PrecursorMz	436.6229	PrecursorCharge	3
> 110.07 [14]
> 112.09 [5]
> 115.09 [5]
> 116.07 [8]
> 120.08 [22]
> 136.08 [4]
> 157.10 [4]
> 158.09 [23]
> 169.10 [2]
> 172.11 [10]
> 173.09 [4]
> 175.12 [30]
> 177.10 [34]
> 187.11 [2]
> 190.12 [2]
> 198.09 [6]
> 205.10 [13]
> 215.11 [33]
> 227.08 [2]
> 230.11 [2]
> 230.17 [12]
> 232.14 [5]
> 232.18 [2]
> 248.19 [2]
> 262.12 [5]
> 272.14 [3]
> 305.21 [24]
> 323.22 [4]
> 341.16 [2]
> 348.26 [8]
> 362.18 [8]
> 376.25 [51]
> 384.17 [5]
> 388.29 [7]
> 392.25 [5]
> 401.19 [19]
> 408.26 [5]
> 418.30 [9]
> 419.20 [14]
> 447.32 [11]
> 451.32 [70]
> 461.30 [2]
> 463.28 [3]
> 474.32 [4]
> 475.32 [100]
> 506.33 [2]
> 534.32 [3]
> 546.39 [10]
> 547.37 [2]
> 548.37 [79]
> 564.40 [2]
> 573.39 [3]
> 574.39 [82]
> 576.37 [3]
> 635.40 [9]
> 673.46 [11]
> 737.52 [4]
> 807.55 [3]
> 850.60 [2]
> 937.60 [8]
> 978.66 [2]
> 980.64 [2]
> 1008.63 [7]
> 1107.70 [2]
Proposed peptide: [+304.2071]-AVVVSPK[+304.2071]
Estimated confidence: good
Lower-ranked matches: none
Modified residues: a TMTpro tag on the N-terminus and a TMTpro tag on K7; Theoretical neutral mass: 1306.8470 Da; Mass error: -0.1 ppm; Intensity explained: 54%; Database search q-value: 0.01; Precursor neutral mass: 1306.847 Da
What each peak is:
| m/z | ion |
|---|---|
| 169.10 | int(VS-H2O) |
| 187.11 | int(VS) |
| 305.21 | tag ion |
| 348.26 | a(1) |
| 376.25 | b(1) |
| 447.32 | a(2) |
| 451.32 | y(1) |
| 475.32 | b(2) |
| 546.39 | a(3) |
| 548.37 | y(2) |
| 574.39 | b(3) |
| 635.40 | y(3) |
| 673.46 | b(4) |

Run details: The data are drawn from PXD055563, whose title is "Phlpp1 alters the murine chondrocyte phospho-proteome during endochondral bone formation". The sample analysed here came from Mus musculus. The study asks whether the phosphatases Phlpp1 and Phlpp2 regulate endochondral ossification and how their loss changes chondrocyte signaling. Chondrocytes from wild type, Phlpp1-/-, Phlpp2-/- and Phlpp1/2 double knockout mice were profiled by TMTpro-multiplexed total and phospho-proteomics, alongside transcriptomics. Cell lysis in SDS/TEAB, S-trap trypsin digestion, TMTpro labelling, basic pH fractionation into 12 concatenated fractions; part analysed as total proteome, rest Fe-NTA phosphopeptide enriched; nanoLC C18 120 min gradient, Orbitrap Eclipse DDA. Sample conditions: material: chondrocytes; extract: total protein (unenriched); fraction: 03. Digestion enzyme: trypsin.